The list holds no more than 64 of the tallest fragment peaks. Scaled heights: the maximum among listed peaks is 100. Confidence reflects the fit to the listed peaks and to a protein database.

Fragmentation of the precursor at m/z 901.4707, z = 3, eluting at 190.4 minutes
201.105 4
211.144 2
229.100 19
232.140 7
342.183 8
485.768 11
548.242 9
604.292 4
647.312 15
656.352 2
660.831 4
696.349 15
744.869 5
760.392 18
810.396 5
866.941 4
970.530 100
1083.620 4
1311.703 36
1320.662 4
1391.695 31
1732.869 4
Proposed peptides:
1) FSKTEVHYGSALAPMLPILVSNDGR, probability 90%
PTMs: none | Formula: C121H192N32O36S | Calculated mass: 2701.3898 Da | Share of listed intensity explained: 100% | Bonds covered: 10 of 24 | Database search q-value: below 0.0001 | Source protein: Outer-membrane porin E (oprE, Q88R99) | Taxon: Pseudomonas putida
Annotated peaks:
232.140: y2
548.242: y5
647.312: y6
760.392: y7
970.530: y9
485.768: y9 2+
1083.620: y10
1311.703: y12
656.352: y12 2+
604.292: b11 2+
1320.662: b12
660.831: b12 2+
1391.695: b13
696.349: b13 2+
744.869: b14 2+
810.396: b15 2+
1732.869: b16
866.941: b16 2+
201.105: int. PM-CO
211.144: int. LP
229.100: int. PM
342.183: int. PML

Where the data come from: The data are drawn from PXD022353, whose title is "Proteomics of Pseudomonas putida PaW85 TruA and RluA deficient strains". Sample source (organism): Pseudomonas putida KT2440. Experimental condition: strain: PaW85 (KT2440 isogenic); material: whole cells; genotype: wild type; medium: M9 glucose + casamino acids; time: mid-log phase. Cleaved with trypsin. MS instrument: LTQ Orbitrap XL.